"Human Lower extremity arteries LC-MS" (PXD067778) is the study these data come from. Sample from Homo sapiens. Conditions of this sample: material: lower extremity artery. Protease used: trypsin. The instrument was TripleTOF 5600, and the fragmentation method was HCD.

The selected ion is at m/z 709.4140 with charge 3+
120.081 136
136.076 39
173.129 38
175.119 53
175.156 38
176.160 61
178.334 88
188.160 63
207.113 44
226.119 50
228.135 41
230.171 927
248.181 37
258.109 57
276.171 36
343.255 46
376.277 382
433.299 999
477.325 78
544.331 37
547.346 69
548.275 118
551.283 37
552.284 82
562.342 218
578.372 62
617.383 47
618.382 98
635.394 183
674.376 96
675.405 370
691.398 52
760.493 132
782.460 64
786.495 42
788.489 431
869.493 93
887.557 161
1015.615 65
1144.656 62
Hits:
- [TMT6plex]-LGFAGLVQEISFGTTK[TMT6plex] (confidence 99%)
Mass error: +0.6 ppm
Explained intensity: 61%
Bond coverage: 14 of 15
Protein: T-complex protein 1 subunit epsilon (CCT5, P48643)
Residues: 353-368
Stretches of unproven order: G2-F3
Fragment matches: y1+ = 376.277, y2+ = 477.325, y3+ = 578.372, y4+ = 635.394, y5+ = 782.460, y6+ = 869.493, b1+ = 343.255, b3+ = 547.346, b4+ = 618.382, b5+ = 675.405, b6+ = 788.489, b7+ = 887.557, b8+ = 1015.615, b9+ = 1144.656, y4-H2O+ = 617.383, a6+ = 760.493, internal-VQ = 228.135, internal-QE = 258.109, F immonium = 120.081, intact tag = 230.171